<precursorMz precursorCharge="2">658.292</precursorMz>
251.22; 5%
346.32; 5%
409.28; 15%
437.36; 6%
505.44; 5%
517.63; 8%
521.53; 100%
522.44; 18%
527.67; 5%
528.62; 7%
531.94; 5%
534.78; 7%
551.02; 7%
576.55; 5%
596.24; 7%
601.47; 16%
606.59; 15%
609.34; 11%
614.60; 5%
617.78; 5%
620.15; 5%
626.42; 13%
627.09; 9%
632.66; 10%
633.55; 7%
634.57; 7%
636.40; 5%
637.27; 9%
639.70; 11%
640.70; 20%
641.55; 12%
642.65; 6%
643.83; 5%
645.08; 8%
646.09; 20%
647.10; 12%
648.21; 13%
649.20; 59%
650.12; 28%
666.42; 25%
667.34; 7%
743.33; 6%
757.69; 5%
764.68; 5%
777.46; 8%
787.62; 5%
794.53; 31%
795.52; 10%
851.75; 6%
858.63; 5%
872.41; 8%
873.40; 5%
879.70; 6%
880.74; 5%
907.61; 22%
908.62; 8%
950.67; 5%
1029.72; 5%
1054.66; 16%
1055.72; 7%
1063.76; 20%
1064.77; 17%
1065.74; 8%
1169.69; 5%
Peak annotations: 409.28 = b3, 437.36 = y3, 505.44 = b4-NH3, 601.47 = y10 2+, 609.34 = y5, 649.20 = p-H2O 2+, 666.42 = y6, 667.34 = y6 M+1, 764.68 = b7, 777.46 = y7-NH3, 794.53 = y7, 795.52 = y7 M+1, 879.70 = b8, 907.61 = y8, 908.62 = y8 M+1, 1054.66 = y9, 1055.72 = y9 M+1
Assignment: NFM[Oxidation]IQGGDFDR - very high, 99%
Molecular formula: C56H82N16O19S | Matched intensity: 34% | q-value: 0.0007

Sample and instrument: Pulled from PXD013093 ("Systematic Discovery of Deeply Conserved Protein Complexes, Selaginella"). The sample was obtained from Selaginella moellendorffii. The proteins had been digested by trypsin. Tandem mass spectra were obtained on Orbitrap Fusion Lumos. Fragments were measured at unit resolution, so match them within 0.5 m/z.